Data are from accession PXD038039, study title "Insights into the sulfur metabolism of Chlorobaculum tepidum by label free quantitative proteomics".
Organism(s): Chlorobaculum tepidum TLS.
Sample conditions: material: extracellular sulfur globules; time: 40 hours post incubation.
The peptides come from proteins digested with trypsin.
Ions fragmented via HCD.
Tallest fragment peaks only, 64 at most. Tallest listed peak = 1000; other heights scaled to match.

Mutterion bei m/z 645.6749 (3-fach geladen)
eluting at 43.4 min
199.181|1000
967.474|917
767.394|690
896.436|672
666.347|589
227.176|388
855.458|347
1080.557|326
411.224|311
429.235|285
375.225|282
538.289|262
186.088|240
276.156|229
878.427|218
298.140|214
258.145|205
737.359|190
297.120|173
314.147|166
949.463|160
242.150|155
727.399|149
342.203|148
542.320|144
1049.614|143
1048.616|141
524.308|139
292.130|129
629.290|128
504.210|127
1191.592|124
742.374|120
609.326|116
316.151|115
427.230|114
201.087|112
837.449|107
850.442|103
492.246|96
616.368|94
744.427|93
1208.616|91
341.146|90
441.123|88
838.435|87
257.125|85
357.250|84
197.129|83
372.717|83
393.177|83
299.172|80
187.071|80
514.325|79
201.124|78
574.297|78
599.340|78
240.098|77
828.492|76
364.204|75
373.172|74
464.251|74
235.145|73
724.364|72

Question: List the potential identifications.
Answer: LIDSIGQQLAETGAYVEK (0.99)

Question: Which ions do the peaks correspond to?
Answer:
m/z 186.088: int(GQ)
m/z 199.181: a2
m/z 201.087: int(AE)
m/z 201.124: int(SI)
m/z 227.176: b2
m/z 242.150: int(QL)
m/z 257.125: int(QQ)
m/z 258.145: y2-H2O
m/z 276.156: y2
m/z 292.130: int(GAY)
m/z 298.140: int(IDS-H2O)
m/z 299.172: int(IGQ)
m/z 314.147: int(GQQ)
m/z 316.151: int(IDS)
m/z 342.203: b3
m/z 373.172: int(DSIG)
m/z 375.225: y3
m/z 393.177: int(TGAY)
m/z 411.224: b4-H2O
m/z 427.230: int(IGQQ)
m/z 429.235: b4
m/z 514.325: a5
m/z 524.308: b5-H2O
m/z 538.289: y4
m/z 542.320: b5
m/z 599.340: b6
m/z 609.326: y5
m/z 666.347: y6
m/z 727.399: b7
m/z 767.394: y7
m/z 837.449: b8-H2O
m/z 838.435: b8-NH3
m/z 855.458: b8
m/z 878.427: y8-H2O
m/z 896.436: y8
m/z 949.463: y9-H2O
m/z 967.474: y9
m/z 1080.557: y10
m/z 1191.592: y11-NH3
m/z 1208.616: y11

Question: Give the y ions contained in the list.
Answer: y2, y3, y4, y5, y6, y7, y8, y9, y10 and y11.

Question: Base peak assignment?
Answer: m/z 199.181 is assigned as a2, that is, the first 2 residues (LI), charge 1+, minus CO.